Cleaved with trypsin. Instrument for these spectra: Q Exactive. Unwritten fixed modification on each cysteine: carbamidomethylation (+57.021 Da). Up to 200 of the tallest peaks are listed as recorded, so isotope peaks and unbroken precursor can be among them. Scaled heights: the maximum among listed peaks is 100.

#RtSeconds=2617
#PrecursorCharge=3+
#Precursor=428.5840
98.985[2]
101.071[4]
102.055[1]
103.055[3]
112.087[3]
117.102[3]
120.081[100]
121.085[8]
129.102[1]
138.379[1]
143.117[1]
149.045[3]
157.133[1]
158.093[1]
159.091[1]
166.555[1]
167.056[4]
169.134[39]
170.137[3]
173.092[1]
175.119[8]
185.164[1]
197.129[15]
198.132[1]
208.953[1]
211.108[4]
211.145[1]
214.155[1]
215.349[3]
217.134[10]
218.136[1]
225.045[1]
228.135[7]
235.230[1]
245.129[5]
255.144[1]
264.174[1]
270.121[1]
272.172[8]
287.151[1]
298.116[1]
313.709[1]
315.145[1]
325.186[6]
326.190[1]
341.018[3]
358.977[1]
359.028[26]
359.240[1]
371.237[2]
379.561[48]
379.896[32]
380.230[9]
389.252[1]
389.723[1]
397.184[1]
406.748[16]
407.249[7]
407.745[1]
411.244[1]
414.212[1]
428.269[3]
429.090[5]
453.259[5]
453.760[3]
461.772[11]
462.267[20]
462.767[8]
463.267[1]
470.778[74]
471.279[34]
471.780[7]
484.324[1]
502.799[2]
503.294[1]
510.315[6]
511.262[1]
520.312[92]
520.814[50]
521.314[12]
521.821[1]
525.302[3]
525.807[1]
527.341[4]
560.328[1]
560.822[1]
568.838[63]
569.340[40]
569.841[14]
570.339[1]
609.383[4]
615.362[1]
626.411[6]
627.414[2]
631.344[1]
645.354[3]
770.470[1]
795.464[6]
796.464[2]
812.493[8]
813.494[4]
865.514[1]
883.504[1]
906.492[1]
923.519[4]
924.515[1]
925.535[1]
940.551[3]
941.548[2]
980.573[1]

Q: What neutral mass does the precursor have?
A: Take the m/z, subtract 1.00728, multiply what remains by 3, and you get 1282.730 Da.

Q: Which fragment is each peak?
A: 101.071 Imm-Q, 112.087 Imm-R-17, 120.081 Imm-F, 121.085 Imm-F 13C, 158.093 y_1-17, 159.091 Imm-W, 169.134 internal PV-28, 170.137 internal PV-28 13C, 175.119 y_1, 197.129 internal PV, 198.132 internal PV 13C, 217.134 a_2, 218.136 a_2 13C, 228.135 internal VQ, 245.129 b_2, 255.144 y_2-17, 264.174 y_4^2, 272.172 y_2, 287.151 internal QW-28, 313.709 y_5^2, 315.145 internal QW, 325.186 internal PVQ, 326.190 internal PVQ 13C, 379.561 y_9^3, 379.896 y_9^3 13C, 380.230 y_9^3 13C2, 406.748 y_6^2, 407.249 y_6^2 13C, 411.244 y_3-17, 414.212 internal VQW, 462.267 y_7-17^2, 462.767 y_7-17^2 13C, 463.267 y_7-17^2 13C2, 470.778 y_7^2, 471.279 y_7^2 13C, 471.780 y_7^2 13C2, 510.315 y_4-17, 520.312 y_8^2, 520.814 y_8^2 13C, 521.314 y_8^2 13C2, 527.341 y_4, 560.328 y_9-17^2, 568.838 y_9^2, 569.340 y_9^2 13C, 569.841 y_9^2 13C2, 570.339 y_9^2 13C3, 609.383 y_5-17, 626.411 y_5, 627.414 y_5 13C, 795.464 y_6-17, 796.464 y_6-17 13C, 812.493 y_6, 813.494 y_6 13C, 923.519 y_7-17, 924.515 y_7-17 13C, 940.551 y_7, 941.548 y_7 13C

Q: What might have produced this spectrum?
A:
1) FPVQWVVRPR	99%